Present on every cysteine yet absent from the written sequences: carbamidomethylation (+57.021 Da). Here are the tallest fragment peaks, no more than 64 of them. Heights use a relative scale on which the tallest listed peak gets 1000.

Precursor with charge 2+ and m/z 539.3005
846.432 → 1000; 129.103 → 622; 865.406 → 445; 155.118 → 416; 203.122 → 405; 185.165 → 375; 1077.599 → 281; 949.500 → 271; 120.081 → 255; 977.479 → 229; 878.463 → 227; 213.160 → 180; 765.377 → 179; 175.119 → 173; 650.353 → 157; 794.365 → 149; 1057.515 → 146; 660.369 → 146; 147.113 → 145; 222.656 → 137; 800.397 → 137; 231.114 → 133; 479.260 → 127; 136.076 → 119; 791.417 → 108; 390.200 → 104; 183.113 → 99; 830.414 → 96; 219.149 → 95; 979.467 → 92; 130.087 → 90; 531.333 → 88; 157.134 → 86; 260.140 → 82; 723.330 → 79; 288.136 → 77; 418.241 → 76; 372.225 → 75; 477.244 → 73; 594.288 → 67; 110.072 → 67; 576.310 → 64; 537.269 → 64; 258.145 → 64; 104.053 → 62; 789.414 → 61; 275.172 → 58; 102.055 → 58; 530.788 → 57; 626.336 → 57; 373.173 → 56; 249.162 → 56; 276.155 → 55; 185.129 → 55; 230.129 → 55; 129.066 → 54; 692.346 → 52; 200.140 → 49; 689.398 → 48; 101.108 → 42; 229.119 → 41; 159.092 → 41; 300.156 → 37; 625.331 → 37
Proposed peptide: KAIDLFNEK 0.99
PTMs: none | Formula: C49H80N12O15 | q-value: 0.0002 | Residues whose order the peaks leave open: none
Peak identities:
846.432 → 1000 unknown; 129.103 → 622 y1-H2O; 865.406 → 445 unknown; 155.118 → 416 unknown; 203.122 → 405 unknown; 185.165 → 375 unknown; 1077.599 → 281 prec; 949.500 → 271 y8; 120.081 → 255 immonium F; 977.479 → 229 unknown; 878.463 → 227 y7; 213.160 → 180 unknown; 765.377 → 179 y6; 175.119 → 173 unknown; 650.353 → 157 y5; 794.365 → 149 unknown; 1057.515 → 146 unknown; 660.369 → 146 unknown; 147.113 → 145 y1; 222.656 → 137 unknown; 800.397 → 137 unknown; 231.114 → 133 unknown; 479.260 → 127 unknown; 136.076 → 119 unknown; 791.417 → 108 unknown; 390.200 → 104 y3; 183.113 → 99 b2-NH3; 830.414 → 96 unknown; 219.149 → 95 unknown; 979.467 → 92 unknown; 130.087 → 90 y1-NH3; 531.333 → 88 unknown; 157.134 → 86 unknown; 260.140 → 82 unknown; 723.330 → 79 unknown; 288.136 → 77 unknown; 418.241 → 76 unknown; 372.225 → 75 unknown; 477.244 → 73 unknown; 594.288 → 67 unknown; 110.072 → 67 unknown; 576.310 → 64 unknown; 537.269 → 64 y4; 258.145 → 64 y2-H2O; 104.053 → 62 unknown; 789.414 → 61 unknown; 275.172 → 58 unknown; 102.055 → 58 immonium E; 530.788 → 57 prec-NH3++; 626.336 → 57 unknown; 373.173 → 56 y3-NH3; 249.162 → 56 unknown; 276.155 → 55 y2; 185.129 → 55 unknown; 230.129 → 55 unknown; 129.066 → 54 unknown; 692.346 → 52 unknown; 200.140 → 49 b2; 689.398 → 48 unknown; 101.108 → 42 a1; 229.119 → 41 unknown; 159.092 → 41 unknown; 300.156 → 37 internal-AID; 625.331 → 37 unknown

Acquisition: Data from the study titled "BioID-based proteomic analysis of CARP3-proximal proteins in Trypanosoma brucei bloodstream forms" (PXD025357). Biological source: Trypanosoma brucei. Experimental condition: material: cells; time: bloodstream form. Proteolytic enzyme: trypsin. Data were collected on Q Exactive. Fragment peaks have been charge-reduced to 1+ wherever their charge could be determined.